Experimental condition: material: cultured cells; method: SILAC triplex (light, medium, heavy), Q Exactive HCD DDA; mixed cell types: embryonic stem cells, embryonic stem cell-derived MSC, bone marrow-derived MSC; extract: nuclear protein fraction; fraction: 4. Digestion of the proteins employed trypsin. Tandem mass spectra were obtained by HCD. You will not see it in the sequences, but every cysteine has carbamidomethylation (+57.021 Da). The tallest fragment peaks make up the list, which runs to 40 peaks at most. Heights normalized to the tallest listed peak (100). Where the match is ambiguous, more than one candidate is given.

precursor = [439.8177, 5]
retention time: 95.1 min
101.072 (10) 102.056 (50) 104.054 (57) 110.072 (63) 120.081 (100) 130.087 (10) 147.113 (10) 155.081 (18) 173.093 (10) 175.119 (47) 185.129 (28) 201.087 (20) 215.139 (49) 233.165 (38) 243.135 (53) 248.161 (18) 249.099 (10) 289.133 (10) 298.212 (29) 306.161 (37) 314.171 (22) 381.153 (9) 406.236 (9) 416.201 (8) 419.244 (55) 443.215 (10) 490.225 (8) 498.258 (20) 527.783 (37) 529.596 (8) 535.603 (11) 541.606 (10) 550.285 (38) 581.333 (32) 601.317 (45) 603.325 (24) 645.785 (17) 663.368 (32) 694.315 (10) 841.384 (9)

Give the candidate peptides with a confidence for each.
LEAEMEAARHEHQLMLMR
P(correct): 99%
Lower-ranked matches: none close

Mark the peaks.
imm(Q) (101.072); imm(E) (102.056); imm(M) (104.054); imm(H) (110.072); internal EA-CO (173.093); y1 (175.119); internal EA (201.087); a2 (215.139); b2 (243.135); y2-NH3 (289.133); y2 (306.161); b3 (314.171); y3 (419.244); b4 (443.215); y12 3+ (498.258); y4 (550.285); y5 (663.368)

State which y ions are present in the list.
y1, y2, y3, y4, y5 and y12.

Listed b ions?
b2, b3 and b4.